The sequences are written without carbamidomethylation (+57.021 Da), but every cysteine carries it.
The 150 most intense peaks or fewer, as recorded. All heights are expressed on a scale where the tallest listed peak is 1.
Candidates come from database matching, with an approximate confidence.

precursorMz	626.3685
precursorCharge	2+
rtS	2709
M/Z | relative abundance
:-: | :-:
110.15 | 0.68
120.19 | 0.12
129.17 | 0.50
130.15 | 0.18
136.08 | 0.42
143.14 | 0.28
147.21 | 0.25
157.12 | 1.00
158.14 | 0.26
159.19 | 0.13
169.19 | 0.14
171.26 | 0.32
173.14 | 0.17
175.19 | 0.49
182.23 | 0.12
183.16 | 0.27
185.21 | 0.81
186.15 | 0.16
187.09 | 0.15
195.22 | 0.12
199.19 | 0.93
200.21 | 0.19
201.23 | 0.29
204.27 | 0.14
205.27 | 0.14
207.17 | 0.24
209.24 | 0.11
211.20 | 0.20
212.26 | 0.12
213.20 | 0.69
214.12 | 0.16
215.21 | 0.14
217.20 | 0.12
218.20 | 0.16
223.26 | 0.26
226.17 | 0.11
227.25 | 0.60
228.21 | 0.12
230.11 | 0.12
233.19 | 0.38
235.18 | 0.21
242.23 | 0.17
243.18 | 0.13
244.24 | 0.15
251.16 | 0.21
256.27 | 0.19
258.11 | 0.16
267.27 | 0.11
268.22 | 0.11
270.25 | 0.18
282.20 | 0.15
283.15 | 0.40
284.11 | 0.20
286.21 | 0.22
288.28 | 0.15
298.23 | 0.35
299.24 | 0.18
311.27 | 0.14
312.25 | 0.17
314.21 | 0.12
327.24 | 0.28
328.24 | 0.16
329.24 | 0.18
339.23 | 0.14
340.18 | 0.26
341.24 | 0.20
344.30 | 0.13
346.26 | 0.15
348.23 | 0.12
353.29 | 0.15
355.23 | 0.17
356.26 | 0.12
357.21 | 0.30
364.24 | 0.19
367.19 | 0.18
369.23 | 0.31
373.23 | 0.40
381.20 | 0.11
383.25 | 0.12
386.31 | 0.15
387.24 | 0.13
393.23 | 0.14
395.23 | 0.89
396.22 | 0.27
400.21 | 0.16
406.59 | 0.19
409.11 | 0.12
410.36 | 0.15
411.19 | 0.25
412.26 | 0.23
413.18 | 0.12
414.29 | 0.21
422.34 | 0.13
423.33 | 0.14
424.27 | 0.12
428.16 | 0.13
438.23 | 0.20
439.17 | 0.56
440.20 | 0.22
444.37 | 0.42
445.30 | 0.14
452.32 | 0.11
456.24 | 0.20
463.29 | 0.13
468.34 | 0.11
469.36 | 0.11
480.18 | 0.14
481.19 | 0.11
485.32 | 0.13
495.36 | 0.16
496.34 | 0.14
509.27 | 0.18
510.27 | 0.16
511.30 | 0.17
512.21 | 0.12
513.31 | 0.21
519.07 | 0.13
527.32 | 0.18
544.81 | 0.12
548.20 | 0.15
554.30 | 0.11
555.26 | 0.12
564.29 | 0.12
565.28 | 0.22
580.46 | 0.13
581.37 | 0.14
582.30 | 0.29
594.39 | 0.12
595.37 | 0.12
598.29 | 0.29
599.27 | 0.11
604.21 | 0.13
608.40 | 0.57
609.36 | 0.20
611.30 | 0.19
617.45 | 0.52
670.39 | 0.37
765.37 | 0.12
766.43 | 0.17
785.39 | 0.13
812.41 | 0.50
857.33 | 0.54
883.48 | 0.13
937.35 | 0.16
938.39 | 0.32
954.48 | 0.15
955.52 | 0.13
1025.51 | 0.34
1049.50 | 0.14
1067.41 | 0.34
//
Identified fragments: 147.21 y1 +K, 373.23 y3 +PE, 444.37 y4 +A, 812.41 y8, 883.48 y9 +A, 954.48 y10 +A, 1025.51 y11 +A, 227.25 b2 +LI, 298.23 b3 +A, 369.23 b4 +A, 129.17 y1-H2O, 209.24 b2-H2O, 422.34 b5-H2O, 199.19 a2, 270.25 a3, 617.45 precursor-H2O++, 445.30 y4 M+1
Match: LIAAAPTAVAPEK
How sure: almost certain
Other possibilities: none
Mods: none
Bonds covered: 7 of 12
Measured neutral mass: 1250.722 Da
Residues the ladder does not order: P6-V9, P11-E12

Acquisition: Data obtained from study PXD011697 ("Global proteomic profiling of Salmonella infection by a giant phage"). The origin of the sample is Salmonella phage SPN3US. Sample conditions: material: cells; medium: M9CA medium with glucose. Protein digestion was performed with trypsin. Spectrometer: Orbitrap Fusion Lumos. The fragment scans are low resolution (about ±0.5 m/z).